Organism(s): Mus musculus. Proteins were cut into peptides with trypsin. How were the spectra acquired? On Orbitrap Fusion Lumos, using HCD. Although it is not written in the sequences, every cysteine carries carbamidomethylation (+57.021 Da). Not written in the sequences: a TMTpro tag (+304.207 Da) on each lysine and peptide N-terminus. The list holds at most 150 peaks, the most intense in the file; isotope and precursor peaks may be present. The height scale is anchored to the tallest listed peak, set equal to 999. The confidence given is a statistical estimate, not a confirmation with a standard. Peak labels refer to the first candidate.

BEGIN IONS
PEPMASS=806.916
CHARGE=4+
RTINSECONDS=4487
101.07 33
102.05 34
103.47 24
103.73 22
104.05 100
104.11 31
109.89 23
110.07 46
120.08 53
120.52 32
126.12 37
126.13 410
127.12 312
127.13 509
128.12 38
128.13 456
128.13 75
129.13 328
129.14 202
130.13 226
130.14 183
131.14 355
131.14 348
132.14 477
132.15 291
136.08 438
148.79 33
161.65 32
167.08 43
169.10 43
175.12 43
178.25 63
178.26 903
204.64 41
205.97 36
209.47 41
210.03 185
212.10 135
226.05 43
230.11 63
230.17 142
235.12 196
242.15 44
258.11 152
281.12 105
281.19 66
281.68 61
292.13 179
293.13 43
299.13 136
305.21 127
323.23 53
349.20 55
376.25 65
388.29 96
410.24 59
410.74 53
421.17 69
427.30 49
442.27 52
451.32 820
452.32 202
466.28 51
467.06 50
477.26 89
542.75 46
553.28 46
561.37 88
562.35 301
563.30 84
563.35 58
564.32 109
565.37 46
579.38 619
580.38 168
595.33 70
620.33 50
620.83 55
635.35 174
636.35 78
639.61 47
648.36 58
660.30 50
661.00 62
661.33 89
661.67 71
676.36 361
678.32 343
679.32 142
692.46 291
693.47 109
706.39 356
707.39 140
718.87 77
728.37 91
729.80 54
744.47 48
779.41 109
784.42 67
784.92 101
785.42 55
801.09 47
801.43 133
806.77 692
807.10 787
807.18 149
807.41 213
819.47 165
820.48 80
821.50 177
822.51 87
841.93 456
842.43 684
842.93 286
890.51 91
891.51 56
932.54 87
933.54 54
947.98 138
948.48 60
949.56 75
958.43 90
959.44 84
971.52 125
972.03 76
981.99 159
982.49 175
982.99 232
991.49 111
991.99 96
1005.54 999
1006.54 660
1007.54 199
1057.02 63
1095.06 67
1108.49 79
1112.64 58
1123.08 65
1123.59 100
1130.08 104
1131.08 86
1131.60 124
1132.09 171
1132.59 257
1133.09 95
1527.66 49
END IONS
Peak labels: 101.07: Imm-Q | 102.05: Imm-E | 104.05: Imm-M | 110.07: Imm-H | 126.12: tag reporter | 126.13: tag reporter | 127.12: tag reporter | 127.13: tag reporter | 128.12: tag reporter | 128.13: tag reporter | 128.13: tag reporter | 129.13: tag reporter | 129.14: tag reporter | 130.13: tag reporter | 130.14: tag reporter | 131.14: tag reporter | 131.14: tag reporter | 132.14: tag reporter | 132.15: tag reporter | 136.08: Imm-Y | 230.11: int. QE-CO | 235.12: int. PH | 242.15: int. QL | 258.11: int. QE | 281.68: y2-NH3++ | 292.13: int. YQ | 293.13: int. YQ 13C | 305.21: tag ion | 376.25: b1 | 421.17: int. YQE | 451.32: y1 | 452.32: y1 13C | 466.28: y5-H2O++ | 561.37: y2-H2O | 562.35: y2-NH3 | 563.30: int. PHSQL | 563.35: y2-NH3 13C | 564.32: b3 | 579.38: y2 | 580.38: y2 13C | 620.33: b10++ | 620.83: b10++ 13C | 635.35: b4 | 636.35: b4 13C | 678.32: int. PHSQLD | 679.32: int. PHSQLD 13C | 692.46: y3 | 693.47: y3 13C | 706.39: b5 | 707.39: b5 13C | 718.87: b12-H2O++ | 784.42: b13++ | 784.92: b13++ 13C | 785.42: b13++ 13C2 | 819.47: b6 | 820.48: b6 13C | 821.50: y4 | 822.51: y4 13C | 841.93: b14++ | 842.43: b14++ 13C | 842.93: b14++ 13C2 | 890.51: b7 | 891.51: b7 13C | 932.54: y5-NH3 | 933.54: y5-NH3 13C | 947.98: b16++ | 948.48: b16++ 13C | 949.56: y5 | 991.49: b17++ | 991.99: b17++ 13C | 1005.54: b8 | 1006.54: b8 13C | 1007.54: b8 13C2 | 1112.64: y6
Candidate peptides: {"AGMAAIADPHSQLDPN(deam)SMYQELQK": "about even", "AGMAAIADPHSQLDPNSMYQELQK with an M+1 precursor": "about even", "AGMAAIADPHSQ(deam)LDPNSMYQELQK": "less likely"}
Neutral mass: 3223.635 Da